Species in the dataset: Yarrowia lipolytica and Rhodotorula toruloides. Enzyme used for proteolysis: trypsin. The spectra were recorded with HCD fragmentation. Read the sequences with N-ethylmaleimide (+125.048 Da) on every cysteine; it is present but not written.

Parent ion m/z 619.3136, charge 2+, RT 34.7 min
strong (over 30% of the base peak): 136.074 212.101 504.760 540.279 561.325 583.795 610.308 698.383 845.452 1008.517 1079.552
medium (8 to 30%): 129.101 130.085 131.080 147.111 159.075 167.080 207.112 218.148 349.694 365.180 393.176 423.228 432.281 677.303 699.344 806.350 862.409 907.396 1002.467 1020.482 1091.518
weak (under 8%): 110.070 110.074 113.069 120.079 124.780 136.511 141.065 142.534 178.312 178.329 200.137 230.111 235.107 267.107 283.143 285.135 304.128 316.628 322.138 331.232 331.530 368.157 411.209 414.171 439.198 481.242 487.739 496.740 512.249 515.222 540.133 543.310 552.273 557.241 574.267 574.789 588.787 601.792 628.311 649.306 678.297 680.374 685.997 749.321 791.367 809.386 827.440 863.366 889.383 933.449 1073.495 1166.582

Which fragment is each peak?
147.11 → y1
218.15 → y2
331.23 → y3
432.28 → y4
561.33 → y5
698.38 → y6
349.69 → y6++
845.45 → y7
423.23 → y7++
1008.52 → y8
504.76 → y8++
1079.55 → y9
540.28 → y9++
1166.58 → y10
583.80 → y10++
159.08 → b2
230.11 → b3
393.18 → b4
677.30 → b6
806.35 → b7
907.40 → b8
1020.48 → b9
1091.52 → b10
129.10 → y1-H2O
130.09 → y1-NH3
200.14 → y2-H2O
543.31 → y5-H2O
680.37 → y6-H2O
827.44 → y7-H2O
574.79 → y10-H2O++
141.07 → b2-H2O
212.10 → b3-H2O
889.38 → b8-H2O
1002.47 → b9-H2O
1073.50 → b10-H2O
131.08 → a2
365.18 → a4
649.31 → a6
610.31 → precursor-H2O++
207.11 → internal AY-CO
235.11 → internal AY
267.11 → internal HE
285.14 → internal FH
304.13 → internal SAY-H2O
322.14 → internal SAY
368.16 → internal HET
481.24 → internal HETL
515.22 → internal FHET
110.07 → H immonium
120.08 → F immonium
136.07 → Y immonium

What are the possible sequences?
ASAYFHETLAK, 0.99

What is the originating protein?
RHTO0S14e04632g1_1 (RHTO0S_14e04632g, A0A061BKI0, Rhodotorula toruloides), residues 692 to 702 (not unique: other genes encoding it, 2).